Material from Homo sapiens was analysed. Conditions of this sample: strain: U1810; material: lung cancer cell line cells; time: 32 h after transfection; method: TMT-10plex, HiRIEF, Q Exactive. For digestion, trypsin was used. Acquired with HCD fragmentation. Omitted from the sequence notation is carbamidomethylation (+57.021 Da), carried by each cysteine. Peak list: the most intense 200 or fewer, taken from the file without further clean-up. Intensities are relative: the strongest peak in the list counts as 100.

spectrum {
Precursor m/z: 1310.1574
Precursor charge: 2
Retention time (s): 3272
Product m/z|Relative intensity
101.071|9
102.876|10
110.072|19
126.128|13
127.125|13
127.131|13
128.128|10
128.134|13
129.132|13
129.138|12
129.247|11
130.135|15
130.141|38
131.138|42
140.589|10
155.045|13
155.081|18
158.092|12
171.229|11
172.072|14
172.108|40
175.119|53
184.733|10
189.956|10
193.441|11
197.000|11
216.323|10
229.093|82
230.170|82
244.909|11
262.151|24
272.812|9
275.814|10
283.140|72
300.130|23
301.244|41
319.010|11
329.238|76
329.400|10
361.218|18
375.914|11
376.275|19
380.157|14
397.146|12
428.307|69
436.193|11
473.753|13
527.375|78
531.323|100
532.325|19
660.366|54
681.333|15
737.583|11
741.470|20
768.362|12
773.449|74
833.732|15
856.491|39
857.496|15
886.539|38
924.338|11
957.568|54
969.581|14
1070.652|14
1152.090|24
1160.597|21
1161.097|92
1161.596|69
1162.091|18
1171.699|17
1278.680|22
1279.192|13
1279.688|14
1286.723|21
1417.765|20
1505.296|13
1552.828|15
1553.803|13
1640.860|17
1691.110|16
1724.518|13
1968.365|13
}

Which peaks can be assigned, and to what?
175.119 y1 +R; 262.151 y2 +S; 361.218 y3 +V; 531.323 y5 +GL; 660.366 y6 +E; 773.449 y7 +L; 886.539 y8 +L; 957.568 y9 +A; 1070.652 y10 +L; 1171.699 y11 +T; 1286.723 y12 +D; 1552.828 y14 +HE; 1160.597 y24++; 172.072 b1 +[Carbamyl]-Q; 229.093 b2 +G; 300.130 b3 +A; 158.092 y1-NH3; 1152.090 y24-NH3++; 380.157 b4-NH3; 436.193 b5-H2O; 283.140 int. PGQ; 101.071 imm Q; 110.072 imm H; 532.325 y5 isotope

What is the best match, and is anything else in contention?
[Carbamyl]-QGAPGQGGGGGLSHEDTLALLEGLVSR (confident)

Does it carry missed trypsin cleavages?
No, none.

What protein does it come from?
SUN domain-containing protein 2 (SUN2, Q9UH99), residues 312 to 338.

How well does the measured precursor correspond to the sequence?
Calc. m/z 1310.1597, error -1.8 ppm.

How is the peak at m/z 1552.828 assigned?
The peak at m/z 1552.828 is the ion y14, which here means the last 14 residues (HEDTLALLEGLVSR), charge 1+.